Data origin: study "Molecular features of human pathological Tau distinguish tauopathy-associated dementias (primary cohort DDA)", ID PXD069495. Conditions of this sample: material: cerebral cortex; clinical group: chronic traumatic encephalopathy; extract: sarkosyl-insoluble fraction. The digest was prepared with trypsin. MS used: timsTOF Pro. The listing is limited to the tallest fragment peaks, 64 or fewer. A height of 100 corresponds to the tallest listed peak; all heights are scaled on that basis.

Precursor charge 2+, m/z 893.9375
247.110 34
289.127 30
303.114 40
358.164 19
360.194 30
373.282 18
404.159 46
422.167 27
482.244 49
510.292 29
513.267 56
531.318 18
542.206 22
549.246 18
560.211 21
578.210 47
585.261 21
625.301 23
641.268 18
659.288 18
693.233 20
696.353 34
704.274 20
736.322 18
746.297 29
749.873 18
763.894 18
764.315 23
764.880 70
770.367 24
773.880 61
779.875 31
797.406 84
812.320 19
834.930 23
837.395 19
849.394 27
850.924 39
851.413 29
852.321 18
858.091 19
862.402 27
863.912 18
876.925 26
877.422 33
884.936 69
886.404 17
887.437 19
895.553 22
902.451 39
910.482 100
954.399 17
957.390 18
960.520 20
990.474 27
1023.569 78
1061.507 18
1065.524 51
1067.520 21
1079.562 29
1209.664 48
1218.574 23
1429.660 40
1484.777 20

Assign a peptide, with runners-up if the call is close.
C(pam)QTC(pam)SVILTGEYISK (confident, 99%)

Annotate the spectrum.
910.482: y8
797.406: y7
1023.569: y9
884.936: precursor-H2O^2+
1209.664: y11
578.210: b4
404.159: b3
303.114: b2
696.353: y6
510.292: y4
746.297: b6-H2O
990.474: b8
764.315: b6
1484.777: y13